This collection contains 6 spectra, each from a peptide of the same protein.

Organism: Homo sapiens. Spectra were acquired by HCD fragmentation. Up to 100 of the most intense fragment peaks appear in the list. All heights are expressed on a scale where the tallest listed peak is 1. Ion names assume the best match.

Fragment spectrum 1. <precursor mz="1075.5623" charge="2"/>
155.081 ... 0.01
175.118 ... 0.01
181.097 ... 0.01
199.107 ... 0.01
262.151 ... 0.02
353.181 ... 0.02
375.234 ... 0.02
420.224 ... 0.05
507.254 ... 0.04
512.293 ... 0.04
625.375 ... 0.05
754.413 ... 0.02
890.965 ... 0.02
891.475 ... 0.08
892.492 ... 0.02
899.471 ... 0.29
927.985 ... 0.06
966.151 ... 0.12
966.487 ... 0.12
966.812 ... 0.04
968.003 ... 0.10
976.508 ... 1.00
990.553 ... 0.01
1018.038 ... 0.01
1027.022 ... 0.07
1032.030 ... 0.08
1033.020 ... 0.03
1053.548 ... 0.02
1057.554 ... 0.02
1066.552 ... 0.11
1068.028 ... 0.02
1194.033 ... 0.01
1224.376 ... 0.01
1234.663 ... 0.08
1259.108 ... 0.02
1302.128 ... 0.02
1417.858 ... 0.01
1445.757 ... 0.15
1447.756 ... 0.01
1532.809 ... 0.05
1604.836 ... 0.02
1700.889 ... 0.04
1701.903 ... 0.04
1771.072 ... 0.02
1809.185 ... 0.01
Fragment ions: y18(2+) at 976.508; y16(2+) at 899.471; y12 at 1445.757; precursor-18(2+) at 1066.552; y18-17(2+) at 968.003; y7 at 891.475; y10 at 1234.663; y19(2+) at 1027.022; y17(2+) at 927.985; int PGPPA at 420.224; y13 at 1532.809; y5 at 625.375; y15 M+1 at 1701.903; int PGPPAS at 507.254; y4 at 512.293; y15 at 1700.889; y3 at 375.234; b4 at 353.181; y2 at 262.151; y6 at 754.413; y16-17(2+) at 890.965; b2-18 at 181.097; y19-18(2+) at 1018.038; y8 at 990.553; int PG at 155.081; b2 at 199.107; y1 at 175.118
Hits:
- PTPGPPASPNPFVHELHLSR - very strong, 99%

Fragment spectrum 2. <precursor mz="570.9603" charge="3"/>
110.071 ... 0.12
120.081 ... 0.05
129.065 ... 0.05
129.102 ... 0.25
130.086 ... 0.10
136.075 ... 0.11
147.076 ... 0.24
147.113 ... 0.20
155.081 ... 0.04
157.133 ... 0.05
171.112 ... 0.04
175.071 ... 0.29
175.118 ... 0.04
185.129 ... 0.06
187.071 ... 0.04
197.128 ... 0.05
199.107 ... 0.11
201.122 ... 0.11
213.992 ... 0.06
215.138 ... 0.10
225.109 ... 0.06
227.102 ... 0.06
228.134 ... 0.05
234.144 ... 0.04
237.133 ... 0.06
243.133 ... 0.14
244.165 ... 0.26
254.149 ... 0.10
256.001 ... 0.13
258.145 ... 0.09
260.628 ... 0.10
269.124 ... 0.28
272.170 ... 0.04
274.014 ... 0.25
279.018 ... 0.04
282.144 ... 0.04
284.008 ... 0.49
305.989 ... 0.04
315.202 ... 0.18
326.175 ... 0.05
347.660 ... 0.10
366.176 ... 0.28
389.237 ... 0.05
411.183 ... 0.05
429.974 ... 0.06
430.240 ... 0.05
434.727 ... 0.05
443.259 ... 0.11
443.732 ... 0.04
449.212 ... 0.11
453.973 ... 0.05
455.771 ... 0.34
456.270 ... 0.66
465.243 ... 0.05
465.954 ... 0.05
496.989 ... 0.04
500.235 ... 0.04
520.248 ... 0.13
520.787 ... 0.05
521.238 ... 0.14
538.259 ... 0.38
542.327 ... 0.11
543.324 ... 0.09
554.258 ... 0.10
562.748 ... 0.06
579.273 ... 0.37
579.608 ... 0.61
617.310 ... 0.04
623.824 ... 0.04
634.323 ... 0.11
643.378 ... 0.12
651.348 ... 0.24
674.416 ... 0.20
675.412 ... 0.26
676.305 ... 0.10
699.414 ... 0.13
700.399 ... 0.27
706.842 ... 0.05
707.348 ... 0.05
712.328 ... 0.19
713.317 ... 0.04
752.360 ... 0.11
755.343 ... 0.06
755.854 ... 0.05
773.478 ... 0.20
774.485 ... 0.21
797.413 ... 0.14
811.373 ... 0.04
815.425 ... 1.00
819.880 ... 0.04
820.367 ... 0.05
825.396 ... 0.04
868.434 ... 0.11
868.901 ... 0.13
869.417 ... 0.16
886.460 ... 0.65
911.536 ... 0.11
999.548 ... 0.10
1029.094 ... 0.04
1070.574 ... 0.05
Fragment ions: y8 at 815.425; y9 at 886.460; int PGNPTA at 538.259; b2 at 175.071; int PGN at 269.124; int PGNP at 366.176; y7 at 700.399; y2 at 244.165; y1-18 at 129.102; a2 at 147.076; y1 at 147.113; b8 at 712.328; y3 at 315.202; y8-18 at 797.413; y6 at 643.378; y4 at 443.259; y5 at 542.327; y10 at 999.548; y1-17 at 130.086; int GTV at 258.145; y11 at 1070.574; y9-18(2+) at 434.727; y9(2+) at 443.732; b9 at 825.396
Hits:
- SSPGNPTALAN[+0.9840]GTVQAPK - very strong, 99%

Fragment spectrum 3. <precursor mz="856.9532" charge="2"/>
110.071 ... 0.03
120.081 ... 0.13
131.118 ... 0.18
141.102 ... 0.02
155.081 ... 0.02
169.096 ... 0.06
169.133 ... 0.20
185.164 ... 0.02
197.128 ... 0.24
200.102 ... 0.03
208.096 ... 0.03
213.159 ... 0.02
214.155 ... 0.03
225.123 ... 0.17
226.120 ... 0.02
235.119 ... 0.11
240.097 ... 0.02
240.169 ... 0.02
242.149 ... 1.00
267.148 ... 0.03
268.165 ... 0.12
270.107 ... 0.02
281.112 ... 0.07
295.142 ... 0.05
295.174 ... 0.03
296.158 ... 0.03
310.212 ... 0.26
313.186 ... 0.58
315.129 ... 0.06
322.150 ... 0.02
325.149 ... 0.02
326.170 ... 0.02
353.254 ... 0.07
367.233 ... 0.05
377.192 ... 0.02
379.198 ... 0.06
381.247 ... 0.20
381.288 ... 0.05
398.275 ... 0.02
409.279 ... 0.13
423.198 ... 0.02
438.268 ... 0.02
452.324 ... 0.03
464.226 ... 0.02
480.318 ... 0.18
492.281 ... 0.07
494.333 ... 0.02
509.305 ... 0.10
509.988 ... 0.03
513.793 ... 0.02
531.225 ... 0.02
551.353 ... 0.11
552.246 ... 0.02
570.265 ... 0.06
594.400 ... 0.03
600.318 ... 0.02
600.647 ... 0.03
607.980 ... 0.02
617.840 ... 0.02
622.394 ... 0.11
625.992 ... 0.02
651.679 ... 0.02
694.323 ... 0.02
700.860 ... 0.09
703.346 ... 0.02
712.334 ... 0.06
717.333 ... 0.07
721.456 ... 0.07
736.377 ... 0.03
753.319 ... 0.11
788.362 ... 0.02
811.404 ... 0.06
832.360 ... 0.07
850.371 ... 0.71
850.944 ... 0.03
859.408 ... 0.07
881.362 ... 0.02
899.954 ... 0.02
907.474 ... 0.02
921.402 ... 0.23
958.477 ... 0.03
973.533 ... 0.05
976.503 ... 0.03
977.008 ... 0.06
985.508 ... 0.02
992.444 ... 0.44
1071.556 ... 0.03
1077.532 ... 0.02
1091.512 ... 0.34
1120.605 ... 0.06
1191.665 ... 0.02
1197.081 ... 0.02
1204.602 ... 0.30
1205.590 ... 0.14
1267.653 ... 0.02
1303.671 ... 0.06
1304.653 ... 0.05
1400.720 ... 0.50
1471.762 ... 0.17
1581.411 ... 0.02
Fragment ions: b2 at 242.149; y7 at 850.371; b3 at 313.186; y13 at 1400.720; y9 at 992.444; y10 at 1091.512; y11 at 1204.602; int PVL at 310.212; int PV at 197.128; y8 at 921.402; int APVL at 381.247; int PV-28 at 169.133; int PVLVA at 480.318; b2-17 at 225.123; y14 at 1471.762; int PVLV at 409.279; immonium F at 120.081; int APV at 268.165; y6 at 753.319; int PVLVAA at 551.353; int PH at 235.119; b6 at 622.394; b5 at 509.305; y13(2+) at 700.860; int PHSTFF at 717.333; b5-17 at 492.281; y2 at 281.112; y7-18 at 832.360; b7 at 721.456; int AP at 169.096; int PHSTF at 570.265; y12 at 1303.671; int FF at 295.142; a6 at 594.400; y14(2+) at 736.377; immonium H at 110.071; int QA at 200.102; b3-17 at 296.158; b3-18 at 295.174; int FF-28 at 267.148; a2 at 214.155; int PHS at 322.150; int AP-28 at 141.102; int VL at 213.159; int VL-28 at 185.164; int AAPH at 377.192; int PHST at 423.198
Hits:
- LQAPVLVAAPHSTFFD - very strong, 99%

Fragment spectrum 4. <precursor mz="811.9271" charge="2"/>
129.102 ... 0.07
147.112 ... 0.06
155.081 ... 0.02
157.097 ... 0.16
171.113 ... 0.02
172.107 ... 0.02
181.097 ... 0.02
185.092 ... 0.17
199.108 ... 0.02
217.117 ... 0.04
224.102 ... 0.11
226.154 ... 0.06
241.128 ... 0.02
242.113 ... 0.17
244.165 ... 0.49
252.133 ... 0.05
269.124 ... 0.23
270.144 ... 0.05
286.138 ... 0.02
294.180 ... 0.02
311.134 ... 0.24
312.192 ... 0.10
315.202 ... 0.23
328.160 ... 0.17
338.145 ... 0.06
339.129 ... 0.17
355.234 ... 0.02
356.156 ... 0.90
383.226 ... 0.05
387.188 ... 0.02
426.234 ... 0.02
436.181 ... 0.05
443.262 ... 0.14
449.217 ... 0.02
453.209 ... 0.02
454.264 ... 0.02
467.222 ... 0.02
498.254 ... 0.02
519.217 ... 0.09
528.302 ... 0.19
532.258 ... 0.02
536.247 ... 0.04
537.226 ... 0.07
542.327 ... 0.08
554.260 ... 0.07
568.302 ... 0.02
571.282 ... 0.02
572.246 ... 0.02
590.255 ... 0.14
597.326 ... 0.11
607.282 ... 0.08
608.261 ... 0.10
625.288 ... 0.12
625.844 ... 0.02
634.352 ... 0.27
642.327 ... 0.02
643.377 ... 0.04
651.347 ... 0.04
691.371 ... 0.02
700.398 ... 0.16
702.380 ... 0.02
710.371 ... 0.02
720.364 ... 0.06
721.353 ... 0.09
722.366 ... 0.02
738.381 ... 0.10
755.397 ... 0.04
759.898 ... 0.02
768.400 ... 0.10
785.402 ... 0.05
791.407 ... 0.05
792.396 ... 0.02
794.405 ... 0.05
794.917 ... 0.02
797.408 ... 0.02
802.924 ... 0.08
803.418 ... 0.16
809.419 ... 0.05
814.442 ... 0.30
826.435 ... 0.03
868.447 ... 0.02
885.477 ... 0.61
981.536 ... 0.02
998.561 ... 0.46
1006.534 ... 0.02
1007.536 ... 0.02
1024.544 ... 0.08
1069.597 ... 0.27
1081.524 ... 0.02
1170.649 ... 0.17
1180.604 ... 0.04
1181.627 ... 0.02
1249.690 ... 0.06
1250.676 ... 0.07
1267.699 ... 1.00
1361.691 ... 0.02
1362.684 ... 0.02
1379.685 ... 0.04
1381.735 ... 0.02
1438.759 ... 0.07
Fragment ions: y13 at 1267.699; b4 at 356.156; y9 at 885.477; y2 at 244.165; y10 at 998.561; y8 at 814.442; y11 at 1069.597; y13(2+) at 634.352; y3 at 315.202; int PGN at 269.124; b4-17 at 339.129; a4 at 328.160; b2 at 185.092; y12 at 1170.649; b3 at 242.113; y7 at 700.398; a2 at 157.097; precursor-17(2+) at 803.418; y4 at 443.262; b7 at 625.288; b3-18 at 224.102; b7-17 at 608.261; b8 at 738.381; y16(2+) at 768.400; b8-17 at 721.353; precursor-18(2+) at 802.924; y5 at 542.327; b7-18 at 607.282; b6-17 at 537.226; y13-17 at 1250.676; y15 at 1438.759; y1-18 at 129.102; b6 at 554.260; b4-18 at 338.145; y1 at 147.112; y2-18 at 226.154; y13-18 at 1249.690; b8-18 at 720.364; b5-17 at 436.181; b9 at 809.419; int PTA-18 at 252.133; int PTA at 270.144; int PTAL at 383.226; b9-18 at 791.407; y6 at 643.377; b6-18 at 536.247; b15 at 1379.685; b13 at 1180.604; int PT at 199.108; y9-17 at 868.447; b9-17 at 792.396; int PTALA at 454.264; b15-18 M+1 at 1362.684; y4-17 at 426.234; y8-17 at 797.408; b5 at 453.209; int PT-28 at 171.113; b12 at 1081.524; int PG at 155.081; y14 at 1381.735; b15-18 at 1361.691; y16-17(2+) at 759.898; y14(2+) at 691.371; int PGNPT at 467.222; int PT-18 at 181.097; y10-17 at 981.536; y13-17(2+) at 625.844
Hits:
- SPGNPTALANGTVQAPK - very strong, 99%

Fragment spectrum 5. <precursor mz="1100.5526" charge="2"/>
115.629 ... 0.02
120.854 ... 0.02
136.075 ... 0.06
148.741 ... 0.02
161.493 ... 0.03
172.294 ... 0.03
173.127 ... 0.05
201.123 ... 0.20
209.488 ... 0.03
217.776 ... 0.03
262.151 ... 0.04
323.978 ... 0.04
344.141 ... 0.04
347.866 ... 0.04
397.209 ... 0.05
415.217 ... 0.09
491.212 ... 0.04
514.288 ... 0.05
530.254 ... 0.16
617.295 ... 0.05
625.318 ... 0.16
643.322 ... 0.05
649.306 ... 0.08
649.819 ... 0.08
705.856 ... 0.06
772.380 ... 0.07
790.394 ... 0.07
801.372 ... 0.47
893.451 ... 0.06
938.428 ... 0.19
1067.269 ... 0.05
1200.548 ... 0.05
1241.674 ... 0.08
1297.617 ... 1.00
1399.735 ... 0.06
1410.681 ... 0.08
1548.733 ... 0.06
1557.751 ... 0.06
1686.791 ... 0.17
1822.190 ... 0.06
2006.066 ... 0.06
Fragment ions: y11 at 1297.617; y7 at 801.372; b2 at 201.123; y8 at 938.428; y14 at 1686.791; b6-18 at 625.318; b4 at 415.217; y11(2+) at 649.306; y12 at 1410.681; b7 at 790.394; b7-18 at 772.380; b12 at 1399.735; y12(2+) at 705.856; immonium Y at 136.075; y13 at 1557.751; y15(2+) at 893.451; b6 at 643.322; y5 at 617.295; b5 at 514.288; y10 at 1200.548; b4-18 at 397.209; a2 at 173.127; int DVEF at 491.212; y2 at 262.151; int DVE at 344.141
Hits:
- SIVDVEFLPVYHPSPEESR - very strong, 99%

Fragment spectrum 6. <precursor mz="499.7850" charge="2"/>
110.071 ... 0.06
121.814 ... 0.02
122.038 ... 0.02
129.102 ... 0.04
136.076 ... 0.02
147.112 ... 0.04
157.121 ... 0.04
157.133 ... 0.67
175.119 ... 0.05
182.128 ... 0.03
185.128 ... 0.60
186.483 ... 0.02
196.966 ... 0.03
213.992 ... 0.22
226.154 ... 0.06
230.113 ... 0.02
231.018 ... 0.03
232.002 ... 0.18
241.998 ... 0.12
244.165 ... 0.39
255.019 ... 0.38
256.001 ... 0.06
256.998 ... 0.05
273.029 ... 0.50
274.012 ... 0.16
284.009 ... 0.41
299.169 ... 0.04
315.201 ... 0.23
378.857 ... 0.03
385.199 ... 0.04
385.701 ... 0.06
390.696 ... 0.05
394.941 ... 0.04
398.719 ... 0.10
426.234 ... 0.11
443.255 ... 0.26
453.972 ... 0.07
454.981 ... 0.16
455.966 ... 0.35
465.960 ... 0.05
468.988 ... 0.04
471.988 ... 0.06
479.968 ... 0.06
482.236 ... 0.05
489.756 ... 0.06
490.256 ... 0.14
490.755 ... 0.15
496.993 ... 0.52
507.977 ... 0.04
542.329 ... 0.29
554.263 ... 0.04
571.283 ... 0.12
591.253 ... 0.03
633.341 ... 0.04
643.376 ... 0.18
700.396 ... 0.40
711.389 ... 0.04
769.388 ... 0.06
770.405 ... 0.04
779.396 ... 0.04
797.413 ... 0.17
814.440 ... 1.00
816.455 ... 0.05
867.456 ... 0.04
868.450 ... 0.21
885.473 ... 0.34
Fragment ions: y8 at 814.440; a2 at 157.133; b2 at 185.128; y7 at 700.396; y2 at 244.165; y9 at 885.473; y5 at 542.329; y4 at 443.255; y3 at 315.201; y9-17 at 868.450; y6 at 643.376; y8-17 at 797.413; y4-17 at 426.234; y8-18(2+) at 398.719; y2-18 at 226.154; b3 at 299.169; y9-18 at 867.456; y1 at 147.112; y1-18 at 129.102
Hits:
- LANGTVQAPK - very strong, 99%

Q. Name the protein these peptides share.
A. Lysophospholipid acyltransferase LPCAT4 (LPCAT4, Q643R3).

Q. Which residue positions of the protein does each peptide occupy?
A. PTPGPPASPNPFVHELHLSR (14-33), LQAPVLVAAPHSTFFD (119-134), SIVDVEFLPVYHPSPEESR (262-280), SSPGNPTALANGTVQAPK (503-520), SPGNPTALANGTVQAPK (504-520), LANGTVQAPK (511-520).

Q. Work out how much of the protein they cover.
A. Covered: 73 of 524 residues = 14%.